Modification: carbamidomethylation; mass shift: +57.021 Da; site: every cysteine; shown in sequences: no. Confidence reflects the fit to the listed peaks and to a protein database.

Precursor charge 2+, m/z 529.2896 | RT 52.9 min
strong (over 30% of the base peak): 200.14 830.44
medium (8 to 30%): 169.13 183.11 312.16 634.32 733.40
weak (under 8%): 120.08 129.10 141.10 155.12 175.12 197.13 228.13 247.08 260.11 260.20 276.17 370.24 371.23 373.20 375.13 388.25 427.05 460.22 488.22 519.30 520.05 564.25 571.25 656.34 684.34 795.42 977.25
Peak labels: 260.20 (y2+ +LK), 388.25 (y3+ +Q), 519.30 (y4+ +M), 634.32 (y5+ +D), 733.40 (y6+ +V), 830.44 (y7+ +P), 228.13 (b2+ +NL), 129.10 (y1-H2O+), 370.24 (y3-H2O+), 371.23 (y3-NH3+), 200.14 (a2+), 169.13 (internal-PV-CO), 197.13 (internal-PV), 247.08 (internal-DM), 260.11 (internal-MQ), 312.16 (internal-PVD), 375.13 (internal-DMQ), 488.22 (internal-DMQL), 571.25 (internal-PVDMQ), 684.34 (internal-PVDMQL)
Interpretation: NLPVDMQLK
Conf.: 99%
Formula: C46H80N12O14S; Mass error: +0.8 ppm; Bond coverage: 6 of 8; Source protein: Protein Spindly (SPDL1, Q96EA4); Location: 519-527; Order not shown by the fragments: N1-L2, L8-K9

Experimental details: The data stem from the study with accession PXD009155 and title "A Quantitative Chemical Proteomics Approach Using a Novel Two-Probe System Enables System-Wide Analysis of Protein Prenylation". Organisms in this study: Homo sapiens and Mus musculus. Digestion was done with trypsin. The instrument used was Q Exactive.